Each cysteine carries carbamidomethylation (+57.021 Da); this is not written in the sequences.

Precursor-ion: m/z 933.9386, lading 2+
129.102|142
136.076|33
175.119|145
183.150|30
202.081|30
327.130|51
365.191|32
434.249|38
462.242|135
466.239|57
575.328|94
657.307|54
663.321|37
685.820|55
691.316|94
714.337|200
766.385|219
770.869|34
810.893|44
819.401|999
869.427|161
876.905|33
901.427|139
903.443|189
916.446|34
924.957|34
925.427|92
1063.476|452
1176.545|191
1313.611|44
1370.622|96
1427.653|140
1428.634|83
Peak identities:
175.119: y1+ +R
466.239: y4+ +GFS
766.385: y8+
903.443: y9+ +H
1063.476: y10+ +C
1176.545: y11+ +I
1313.611: y12+ +H
657.307: y12++
1370.622: y13+ +G
685.820: y13++
1427.653: y14+ +G
714.337: y14++
770.869: y15++ +L
819.401: y16++ +P
876.905: y17++ +D
327.130: b3+ +NDP
691.316: b7+
810.893: y16-NH3++
202.081: a2+
663.321: a7+
925.427: p-NH3++
365.191: int(LGGH)
462.242: int(PLGGH)
575.328: int(PLGGHI)
Putative IDs: {"NDPLGGHICHGGSVGFSR": 0.99}
Modified residues: only the fixed ones
Molecular formula: C78H119N27O25S
Monoisotopic mass: 1865.8591 Da
Mass error: +1.9 ppm
Share of listed intensity explained: 84%
Source protein: Aldose 1-epimerase (DPMN_086920, A0A9D4KT75)
Observed mass: 1865.863 Da
Residues the ladder does not order: G11-V14, G15-S17

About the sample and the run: Taxonomy: Dreissena polymorpha. Enzyme used for proteolysis: trypsin. What were the spectra measured on? Q Exactive.